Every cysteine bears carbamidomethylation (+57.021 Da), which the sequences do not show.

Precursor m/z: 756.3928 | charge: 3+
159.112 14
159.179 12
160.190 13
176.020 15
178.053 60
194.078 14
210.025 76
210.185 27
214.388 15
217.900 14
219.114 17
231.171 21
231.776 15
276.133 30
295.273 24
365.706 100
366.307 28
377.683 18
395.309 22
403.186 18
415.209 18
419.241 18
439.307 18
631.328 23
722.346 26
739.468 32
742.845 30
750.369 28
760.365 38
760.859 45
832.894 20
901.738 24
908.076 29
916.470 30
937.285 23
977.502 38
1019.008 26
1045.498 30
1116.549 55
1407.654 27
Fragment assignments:
y2 231.171
b6 750.369
b14^2 832.894
b16-17^2 916.470
b8 977.502
b18^2 1019.008
b12 1407.654
Candidate: LKTDYEQVSDDIKELATSVI
Confidence: probable
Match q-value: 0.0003

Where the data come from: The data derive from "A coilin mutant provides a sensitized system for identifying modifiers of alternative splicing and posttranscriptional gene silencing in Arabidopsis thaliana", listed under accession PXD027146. Sample organism: Arabidopsis thaliana. The sample: strain: Col-0; material: seedlings; time: 2 weeks old. Peptides were generated by digestion with trypsin. Spectra were acquired by HCD fragmentation; the instrument was Q Exactive.